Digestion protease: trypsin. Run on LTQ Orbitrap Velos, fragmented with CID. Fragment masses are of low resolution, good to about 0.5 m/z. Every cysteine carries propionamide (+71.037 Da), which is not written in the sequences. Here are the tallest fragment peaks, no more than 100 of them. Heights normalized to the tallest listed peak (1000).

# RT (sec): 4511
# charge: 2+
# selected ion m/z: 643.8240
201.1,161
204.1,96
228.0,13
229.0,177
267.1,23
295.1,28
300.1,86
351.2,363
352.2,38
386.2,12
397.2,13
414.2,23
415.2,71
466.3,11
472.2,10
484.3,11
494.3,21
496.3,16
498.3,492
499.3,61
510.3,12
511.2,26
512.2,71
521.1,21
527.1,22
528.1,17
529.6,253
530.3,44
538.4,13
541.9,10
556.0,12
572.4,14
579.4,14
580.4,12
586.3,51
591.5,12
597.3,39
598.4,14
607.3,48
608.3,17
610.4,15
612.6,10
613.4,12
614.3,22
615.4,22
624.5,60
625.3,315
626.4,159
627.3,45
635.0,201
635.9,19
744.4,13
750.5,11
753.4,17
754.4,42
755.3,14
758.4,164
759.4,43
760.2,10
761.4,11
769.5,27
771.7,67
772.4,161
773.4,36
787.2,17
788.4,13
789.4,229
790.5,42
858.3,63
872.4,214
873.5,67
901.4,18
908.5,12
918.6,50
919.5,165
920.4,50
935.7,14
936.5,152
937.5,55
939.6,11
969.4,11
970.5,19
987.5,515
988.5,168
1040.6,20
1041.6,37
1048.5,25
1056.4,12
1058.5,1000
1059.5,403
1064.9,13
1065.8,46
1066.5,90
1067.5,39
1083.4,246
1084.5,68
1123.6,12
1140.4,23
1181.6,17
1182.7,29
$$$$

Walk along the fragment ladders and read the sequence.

The 2+ precursor ion, m/z 643.8240, has neutral mass 1285.633 Da.

Reading the y ions from the C-terminus, with water plus a proton (19.018) as the start:
y2 204.1: +185.1 = a gap that fits A + N, or G + K/Q (order open)
y3 351.2: +147.1 = F
y4 498.3: +147.1 = F
y6 758.4: +260.1 = a gap that fits E + M, or F + L/I, or L/I + M(+15.99), or P + Y (order open)
y7 872.4: +114.0 = N
y8 987.5: +115.1 = D
y9 1058.5: +71.0 = A
From: last y ion; to: whole peptide (MH+); difference: 228.1 = a gap that fits D + L/I, or E + V, or M + P, or N + N (order open)

b ladder from the N-terminus, baseline proton = 1.007:
b2 229.0: +228.0 = a gap that fits D + L/I, or E + V, or M + P, or N + N (order open)
b3 300.1: +71.1 = A
b4 415.2: +115.1 = D
b 789.4: +374.2 = an open gap
b 936.5: +147.1 = F
b 1083.4: +146.9 = F
b 1140.4: +57.0 = G
The last b ion falls 128.2 short of MH+ minus water, which corresponds to K/Q

These steps get as far as [228.0 Da]ADN[260.1 Da]FFG(K/Q), leaving the gaps open.

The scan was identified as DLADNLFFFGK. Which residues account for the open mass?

228.0 = DL (calculated 228.111)
260.1 = LF (calculated 260.152)
Whole peptide: calculated 1285.634 Da, measured 1285.633.

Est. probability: 0.99
Peaks accounted for: a2 (201.1) | y2 (204.1) | b2 (229.0) | b3 (300.1) | y3 (351.2) | y3 isotope (352.2) | b4 (415.2) | y8^2 (494.3) | y4 (498.3) | y4 isotope (499.3) | b5-18 (511.2) | b5-17 (512.2) | y9^2 (529.6) | y10^2 (586.3) | a6 (614.3) | b6-17 (625.3) | b6-17 isotope (626.4) | precursor-18^2 (635.0) | y6 (758.4) | y6 isotope (759.4) | b7-17 (772.4) | b7-17 isotope (773.4) | b7 (789.4) | b7 isotope (790.5) | y7 (872.4) | y7 isotope (873.5) | b8-17 (919.5) | b8-17 isotope (920.4) | b8 (936.5) | b8 isotope (937.5) | y8 (987.5) | y8 isotope (988.5) | y9 (1058.5) | y9 isotope (1059.5) | b9-17 (1066.5) | b9-17 isotope (1067.5) | b9 (1083.4) | b9 isotope (1084.5) | b10 (1140.4)